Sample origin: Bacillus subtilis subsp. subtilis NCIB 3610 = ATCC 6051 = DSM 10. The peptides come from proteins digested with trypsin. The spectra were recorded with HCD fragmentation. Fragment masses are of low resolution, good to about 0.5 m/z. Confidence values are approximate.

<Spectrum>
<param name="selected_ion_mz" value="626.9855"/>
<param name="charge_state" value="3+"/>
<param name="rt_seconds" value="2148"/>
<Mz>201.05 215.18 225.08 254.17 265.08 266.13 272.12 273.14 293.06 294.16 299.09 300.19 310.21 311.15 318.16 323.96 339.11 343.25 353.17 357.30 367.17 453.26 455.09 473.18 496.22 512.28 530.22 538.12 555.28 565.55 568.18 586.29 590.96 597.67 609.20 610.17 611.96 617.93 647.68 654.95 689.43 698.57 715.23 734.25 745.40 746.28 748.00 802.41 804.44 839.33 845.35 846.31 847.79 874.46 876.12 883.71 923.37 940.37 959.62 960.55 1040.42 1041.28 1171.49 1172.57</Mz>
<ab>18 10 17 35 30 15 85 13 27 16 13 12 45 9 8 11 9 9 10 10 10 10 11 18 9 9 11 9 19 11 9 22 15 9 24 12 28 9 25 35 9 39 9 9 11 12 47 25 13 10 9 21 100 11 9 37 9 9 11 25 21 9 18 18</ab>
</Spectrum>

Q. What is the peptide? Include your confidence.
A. LASIVSHMTHSELYYK (99%)

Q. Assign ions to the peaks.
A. 847.79 y14²⁺, 272.12 b3, 748.00 y12²⁺, 310.21 y2, 698.57 y11²⁺, 883.71 y15²⁺, 254.17 b3-H2O, 654.95 y10²⁺, 802.41 y6, 586.29 y4, 1040.42 y8, 473.18 y3, 1171.49 y9, 804.44 y13²⁺, 367.17 b4-H2O, 940.37 b9, 1041.28 y8 13C, 715.23 y5